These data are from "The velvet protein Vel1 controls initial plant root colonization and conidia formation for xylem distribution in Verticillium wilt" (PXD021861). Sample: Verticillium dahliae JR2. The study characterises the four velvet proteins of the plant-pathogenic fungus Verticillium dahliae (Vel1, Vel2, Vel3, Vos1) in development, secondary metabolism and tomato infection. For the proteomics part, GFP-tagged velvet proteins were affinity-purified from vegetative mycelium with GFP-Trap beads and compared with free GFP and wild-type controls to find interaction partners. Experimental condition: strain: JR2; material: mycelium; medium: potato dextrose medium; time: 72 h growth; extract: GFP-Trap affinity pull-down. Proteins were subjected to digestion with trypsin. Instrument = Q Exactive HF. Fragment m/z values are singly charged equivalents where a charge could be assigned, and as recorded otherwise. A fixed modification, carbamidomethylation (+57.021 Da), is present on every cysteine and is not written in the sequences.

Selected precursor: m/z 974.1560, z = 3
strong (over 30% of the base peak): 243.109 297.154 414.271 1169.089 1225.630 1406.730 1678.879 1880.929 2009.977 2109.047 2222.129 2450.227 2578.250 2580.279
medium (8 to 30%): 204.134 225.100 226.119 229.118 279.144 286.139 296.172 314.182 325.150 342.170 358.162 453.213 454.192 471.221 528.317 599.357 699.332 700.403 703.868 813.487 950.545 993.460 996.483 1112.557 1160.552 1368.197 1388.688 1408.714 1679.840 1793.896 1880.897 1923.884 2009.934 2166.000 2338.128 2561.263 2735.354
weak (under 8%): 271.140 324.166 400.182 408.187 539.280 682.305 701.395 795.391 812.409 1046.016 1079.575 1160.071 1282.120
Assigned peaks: 204.134 [y2] | 225.100 [b3-H2O] | 229.118 [internal-VE] | 243.109 [b3] | 271.140 [internal-NGV] | 286.139 [internal-GVE] | 324.166 [b4-H2O] | 325.150 [b4-NH3] | 358.162 [internal-ELD] | 400.182 [internal-NGVE] | 414.271 [y4] | 453.213 [b5-H2O] | 454.192 [b5-NH3] | 471.221 [b5] | 528.317 [y5] | 599.357 [y6] | 682.305 [b7-NH3] | 699.332 [b7] | 700.403 [y7] | 703.868 [y13++] | 795.391 [b8-NH3] | 812.409 [b8] | 813.487 [y8] | 950.545 [y9] | 996.483 [y19-H2O++] | 1046.016 [y20-H2O++] | 1079.575 [y10] | 1160.071 [y22-H2O++] | 1160.552 [y22-NH3++] | 1169.089 [y22++] | 1225.630 [y23++] | 1368.197 [y26++] | 1406.730 [y13] | 1678.879 [y16] | 1793.896 [y17] | 1880.929 [y18] | 2009.977 [y19] | 2109.047 [y20] | 2222.129 [y21] | 2450.227 [y23] | 2561.263 [y24-H2O] | 2735.354 [y26]
Rank 1: ANGVELDLVESDGSKPTEEHLTANPLGK (99%)
Formula: C124H202N34O47
Theoretical neutral mass: 2919.4462 Da
Error: +0.0 ppm
Intensity explained: 71%
Cleavages seen: 19 of 27
From protein: Elongation factor 1-gamma (BJF96_g5925, A0A2J8CL00)
Organism: Verticillium dahliae
Order not fixed by the main ion series: A1-N2, V4-E5, G13-K15, P16-E18, P25-L26, G27-K28